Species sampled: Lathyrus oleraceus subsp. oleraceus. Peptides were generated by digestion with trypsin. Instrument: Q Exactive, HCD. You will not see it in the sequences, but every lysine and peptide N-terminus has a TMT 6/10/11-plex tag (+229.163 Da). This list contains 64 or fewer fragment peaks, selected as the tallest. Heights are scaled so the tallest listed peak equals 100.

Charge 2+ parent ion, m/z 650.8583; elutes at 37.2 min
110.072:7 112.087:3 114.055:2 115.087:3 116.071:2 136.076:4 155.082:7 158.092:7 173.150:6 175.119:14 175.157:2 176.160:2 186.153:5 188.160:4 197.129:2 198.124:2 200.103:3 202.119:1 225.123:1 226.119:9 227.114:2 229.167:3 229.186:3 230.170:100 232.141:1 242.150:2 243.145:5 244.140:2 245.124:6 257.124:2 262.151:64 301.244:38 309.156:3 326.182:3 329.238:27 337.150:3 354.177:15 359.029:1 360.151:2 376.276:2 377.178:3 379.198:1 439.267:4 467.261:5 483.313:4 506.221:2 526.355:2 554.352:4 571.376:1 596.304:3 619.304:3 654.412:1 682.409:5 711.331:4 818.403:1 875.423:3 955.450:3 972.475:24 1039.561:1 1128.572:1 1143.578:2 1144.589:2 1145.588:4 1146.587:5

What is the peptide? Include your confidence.
- VPGAQLEDSR - 0.99

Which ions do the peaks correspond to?
175.119 -> y1+ | 262.151 -> y2+ | 377.178 -> y3+ | 506.221 -> y4+ | 619.304 -> y5+ | 818.403 -> y7+ | 875.423 -> y8+ | 972.475 -> y9+ | 329.238 -> b1+ | 483.313 -> b3+ | 554.352 -> b4+ | 682.409 -> b5+ | 1039.561 -> b8+ | 158.092 -> y1-NH3+ | 244.140 -> y2-H2O+ | 245.124 -> y2-NH3+ | 360.151 -> y3-NH3+ | 955.450 -> y9-NH3+ | 301.244 -> a1+ | 526.355 -> a4+ | 654.412 -> a5+ | 155.082 -> PG internal | 200.103 -> AQ internal | 226.119 -> PGA internal | 242.150 -> QL internal | 257.124 -> GAQ internal | 354.177 -> PGAQ internal | 467.261 -> PGAQL internal | 596.304 -> PGAQLE internal | 112.087 -> imm R-NH3 | 230.170 -> intact tag

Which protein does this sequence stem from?
T-complex protein 1 subunit gamma (KIW84_013250, A0A9D5BJK4, Pisum sativum), residues 285 to 294.

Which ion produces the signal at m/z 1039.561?
The peak at m/z 1039.561 belongs to b8+, i.e. the first 8 residues (VPGAQLED), charge 1+.

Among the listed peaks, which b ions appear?
b1, b3, b4, b5 and b8.

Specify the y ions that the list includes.
y1, y2, y3, y4, y5, y7, y8 and y9.